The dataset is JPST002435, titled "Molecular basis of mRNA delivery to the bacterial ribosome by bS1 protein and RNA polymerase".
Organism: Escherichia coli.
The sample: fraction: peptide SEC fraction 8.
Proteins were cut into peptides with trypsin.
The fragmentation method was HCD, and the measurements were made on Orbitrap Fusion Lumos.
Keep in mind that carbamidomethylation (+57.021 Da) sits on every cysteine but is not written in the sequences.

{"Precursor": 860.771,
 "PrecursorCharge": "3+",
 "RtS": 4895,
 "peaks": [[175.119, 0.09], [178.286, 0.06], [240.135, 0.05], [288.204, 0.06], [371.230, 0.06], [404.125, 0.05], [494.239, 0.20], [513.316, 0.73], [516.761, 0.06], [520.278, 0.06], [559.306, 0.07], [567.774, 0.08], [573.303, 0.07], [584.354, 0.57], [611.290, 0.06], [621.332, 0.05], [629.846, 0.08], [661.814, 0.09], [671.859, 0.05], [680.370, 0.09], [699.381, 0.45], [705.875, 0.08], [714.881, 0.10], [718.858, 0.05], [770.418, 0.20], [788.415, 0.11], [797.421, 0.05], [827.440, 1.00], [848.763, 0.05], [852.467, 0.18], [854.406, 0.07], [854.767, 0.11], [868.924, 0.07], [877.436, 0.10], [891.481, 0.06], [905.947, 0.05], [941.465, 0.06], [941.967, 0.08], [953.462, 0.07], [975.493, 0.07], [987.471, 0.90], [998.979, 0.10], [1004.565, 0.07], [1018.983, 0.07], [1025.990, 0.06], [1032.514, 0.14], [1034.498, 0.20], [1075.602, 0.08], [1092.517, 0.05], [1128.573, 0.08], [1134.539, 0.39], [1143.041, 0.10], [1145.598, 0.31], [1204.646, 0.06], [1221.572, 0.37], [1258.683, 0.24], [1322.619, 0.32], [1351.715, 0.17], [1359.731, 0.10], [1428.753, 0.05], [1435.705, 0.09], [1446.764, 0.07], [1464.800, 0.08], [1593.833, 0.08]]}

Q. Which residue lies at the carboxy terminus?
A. R (arginine).

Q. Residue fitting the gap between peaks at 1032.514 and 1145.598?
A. The gap is 113.084, which matches leucine or isoleucine (L/I), residue mass 113.084.

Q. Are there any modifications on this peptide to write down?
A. No, none.

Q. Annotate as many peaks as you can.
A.
175.119 y(1) +R
288.204 y(2) +L
513.316 y(4) +PQ
584.354 y(5) +A
699.381 y(6) +D
770.418 y(7) +A
827.440 y(8) +G
987.471 y(9) +C
494.239 y(9)^2+
1134.539 y(10) +F
567.774 y(10)^2+
1221.572 y(11) +S
611.290 y(11)^2+
1322.619 y(12) +T
661.814 y(12)^2+
1435.705 y(13) +L
520.278 b(4)
975.493 b(8)
1032.514 b(9) +G
516.761 b(9)^2+
1145.598 b(10) +L
573.303 b(10)^2+
1258.683 b(11) +L
629.846 b(11)^2+
1359.731 b(12) +T
680.370 b(12)^2+
1446.764 b(13) +S
1593.833 b(14) +F
797.421 b(14)^2+
877.436 b(15)^2+ +C
905.947 b(16)^2+ +G
941.465 b(17)^2+ +A
998.979 b(18)^2+ +D
1034.498 b(19)^2+ +A
1128.573 b(10)-NH3
621.332 b(11)-NH3^2+
671.859 b(12)-NH3^2+
1428.753 b(13)-H2O
714.881 b(13)-H2O^2+
788.415 b(14)-H2O^2+
868.924 b(15)-NH3^2+
1025.990 b(19)-NH3^2+
854.767 precursor-H2O^3+
404.125 internal CGAD
941.967 b(17)^2+ iso1

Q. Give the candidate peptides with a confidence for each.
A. DKYLNNINGLLTSFCGADAPQLR
Match confidence: near certain, 99%

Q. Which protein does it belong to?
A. Chromosomal replication initiator protein DnaA (dnaA, Q8XBZ3), residues 53 to 75.

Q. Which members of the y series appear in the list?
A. y1, y2, y4, y5, y6, y7, y8, y9, y10, y11, y12 and y13.

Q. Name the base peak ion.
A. The peak at m/z 827.440 comes from y(8), that is, the last 8 residues (GADAPQLR), charge 1+.

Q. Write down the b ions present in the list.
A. b4, b8, b9, b10, b11, b12, b13, b14, b15, b16, b17, b18 and b19.